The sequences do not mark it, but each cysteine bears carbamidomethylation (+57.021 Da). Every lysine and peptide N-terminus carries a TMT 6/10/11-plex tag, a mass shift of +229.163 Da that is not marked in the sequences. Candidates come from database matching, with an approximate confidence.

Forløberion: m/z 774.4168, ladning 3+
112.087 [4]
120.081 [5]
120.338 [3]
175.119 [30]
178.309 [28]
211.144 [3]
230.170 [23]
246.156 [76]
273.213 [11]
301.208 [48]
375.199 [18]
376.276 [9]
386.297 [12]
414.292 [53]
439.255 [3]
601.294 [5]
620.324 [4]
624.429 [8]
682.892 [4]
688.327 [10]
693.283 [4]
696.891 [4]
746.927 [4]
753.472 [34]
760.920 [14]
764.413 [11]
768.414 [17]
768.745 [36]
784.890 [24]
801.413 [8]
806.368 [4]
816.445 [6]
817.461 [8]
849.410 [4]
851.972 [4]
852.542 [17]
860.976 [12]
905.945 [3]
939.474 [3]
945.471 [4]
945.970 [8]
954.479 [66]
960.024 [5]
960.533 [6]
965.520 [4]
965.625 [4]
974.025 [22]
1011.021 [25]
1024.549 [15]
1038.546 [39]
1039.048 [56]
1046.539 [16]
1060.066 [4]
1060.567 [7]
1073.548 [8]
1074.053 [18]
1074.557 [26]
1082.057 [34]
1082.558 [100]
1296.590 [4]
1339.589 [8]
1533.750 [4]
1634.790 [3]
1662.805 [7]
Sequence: unknown
Precursor neutral mass: 2320.229 Da

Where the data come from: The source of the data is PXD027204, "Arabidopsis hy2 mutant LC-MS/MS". The biological material was derived from Arabidopsis thaliana. Experimental condition: strain: Col-4; material: seedlings; genotype: wild type; medium: half-strength Murashige and Skoog, 1% sucrose, agar; fraction: 5. The proteins underwent trypsin digestion. Instrument: Orbitrap Fusion Lumos, HCD.